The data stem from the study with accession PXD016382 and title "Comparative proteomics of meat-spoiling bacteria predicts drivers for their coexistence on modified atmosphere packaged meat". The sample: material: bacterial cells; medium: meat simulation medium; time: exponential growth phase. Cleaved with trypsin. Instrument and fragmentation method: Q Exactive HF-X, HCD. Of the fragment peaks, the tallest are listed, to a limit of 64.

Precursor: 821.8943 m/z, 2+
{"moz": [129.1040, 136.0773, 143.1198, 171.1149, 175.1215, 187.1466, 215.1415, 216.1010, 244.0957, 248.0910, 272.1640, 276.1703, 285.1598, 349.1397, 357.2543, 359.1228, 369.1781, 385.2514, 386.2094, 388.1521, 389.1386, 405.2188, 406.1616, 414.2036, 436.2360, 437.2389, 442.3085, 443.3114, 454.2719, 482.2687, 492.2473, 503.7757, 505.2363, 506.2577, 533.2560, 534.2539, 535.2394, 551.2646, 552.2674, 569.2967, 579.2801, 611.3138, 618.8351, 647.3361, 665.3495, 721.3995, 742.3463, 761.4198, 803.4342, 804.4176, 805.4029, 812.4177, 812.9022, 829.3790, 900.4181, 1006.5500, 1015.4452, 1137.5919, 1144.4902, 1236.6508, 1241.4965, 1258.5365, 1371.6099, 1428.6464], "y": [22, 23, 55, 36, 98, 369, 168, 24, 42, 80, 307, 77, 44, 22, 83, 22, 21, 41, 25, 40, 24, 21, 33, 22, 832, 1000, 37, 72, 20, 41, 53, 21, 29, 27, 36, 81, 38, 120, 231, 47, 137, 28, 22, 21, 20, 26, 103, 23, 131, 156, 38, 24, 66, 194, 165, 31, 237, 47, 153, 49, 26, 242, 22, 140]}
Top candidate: TLGLNEDASYSSETR
Confidence: 0.99
Chemical formula: C67H107N19O29 | Monoisotopic mass: 1641.7482 Da | Mass error: +15.7 ppm | Matched intensity: 46% | Cleavages seen: 13 of 14 | Measured neutral mass: 1641.774 Da | Order taken from the database: T1-L2
Assigned peaks: immonium Y 136.08, internal-LG-CO 143.12, internal-LG 171.11, y_1 175.12, a_2 187.15, b_2 215.14, internal-NE-CO 216.10, internal-NE 244.10, b_3 272.16, y_2 276.17, internal-GLN 285.16, a_4 357.25, internal-NED 359.12, b_4 385.25, y_3 405.22, internal-GLNE 414.20, b_5-NH3 482.27, y_4 492.25, y_5 579.28, b_6-NH3 611.31, y_6 742.35, y_7 829.38, y_8 900.42, y_9 1015.45, y_10 1144.49, y_11-NH3 1241.50, y_11 1258.54, y_12 1371.61, y_13 1428.65